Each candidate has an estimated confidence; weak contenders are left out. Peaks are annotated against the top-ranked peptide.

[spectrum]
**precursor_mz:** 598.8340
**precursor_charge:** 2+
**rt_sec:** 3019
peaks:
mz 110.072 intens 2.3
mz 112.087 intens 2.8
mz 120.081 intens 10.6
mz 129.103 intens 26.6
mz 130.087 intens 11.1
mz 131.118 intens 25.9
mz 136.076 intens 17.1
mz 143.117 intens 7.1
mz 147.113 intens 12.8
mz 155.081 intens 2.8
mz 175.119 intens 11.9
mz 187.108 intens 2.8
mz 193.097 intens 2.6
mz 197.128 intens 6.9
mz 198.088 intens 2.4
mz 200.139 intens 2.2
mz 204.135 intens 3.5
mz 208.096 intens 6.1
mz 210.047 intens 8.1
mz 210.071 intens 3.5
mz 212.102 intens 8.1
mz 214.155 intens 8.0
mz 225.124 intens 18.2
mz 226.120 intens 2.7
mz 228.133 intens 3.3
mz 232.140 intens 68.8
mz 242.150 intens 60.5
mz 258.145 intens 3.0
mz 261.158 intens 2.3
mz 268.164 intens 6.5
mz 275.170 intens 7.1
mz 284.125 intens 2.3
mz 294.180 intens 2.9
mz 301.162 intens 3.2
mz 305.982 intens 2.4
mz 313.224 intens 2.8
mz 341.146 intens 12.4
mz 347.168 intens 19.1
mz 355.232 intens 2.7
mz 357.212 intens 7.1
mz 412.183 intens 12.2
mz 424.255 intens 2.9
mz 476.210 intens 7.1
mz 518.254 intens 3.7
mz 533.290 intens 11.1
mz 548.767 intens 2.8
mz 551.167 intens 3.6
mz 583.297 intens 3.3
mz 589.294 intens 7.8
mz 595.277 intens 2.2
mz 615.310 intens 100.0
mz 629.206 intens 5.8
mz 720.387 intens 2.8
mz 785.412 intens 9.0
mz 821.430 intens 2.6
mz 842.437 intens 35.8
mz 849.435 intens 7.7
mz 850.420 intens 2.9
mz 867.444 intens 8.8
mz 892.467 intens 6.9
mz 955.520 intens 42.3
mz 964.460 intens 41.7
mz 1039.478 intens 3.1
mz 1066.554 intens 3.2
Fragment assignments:
m/z 129.103: y1-18
m/z 130.087: y1-17
m/z 147.113: y1
m/z 187.108: y2-17
m/z 204.135: y2
m/z 212.102: internal PN
m/z 214.155: a2
m/z 225.124: b2-17
m/z 228.133: internal LGG
m/z 242.150: b2
m/z 258.145: y3-17
m/z 268.164: internal GIP
m/z 275.170: y3
m/z 341.146: internal PNE
m/z 355.232: b3
m/z 412.183: internal PNEA
m/z 518.254: y5
m/z 533.290: y11-18^2
m/z 615.310: y6
m/z 785.412: y8
m/z 842.437: y9
m/z 955.520: y10
m/z 1066.554: y11-17
Matches:
  IQLGGIPNEAGK | 0.99
Mods: none
Calculated mass: 1195.6561 Da
Intensity explained: 54%
Protein match: PTS system, mannose/fructose/sorbose IIB component (CD630_02870, Q18D28)
Residues: 103-114
Order not fixed by the main ion series: I1-Q2, G5-I6, N8-E9

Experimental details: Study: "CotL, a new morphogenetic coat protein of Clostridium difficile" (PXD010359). Organism: Clostridioides difficile 630. Sample details: strain: 630; material: spores; extract: total spore proteins, urea 8 M. Proteolytic enzyme: trypsin. Run on Q Exactive HF, fragmented with HCD.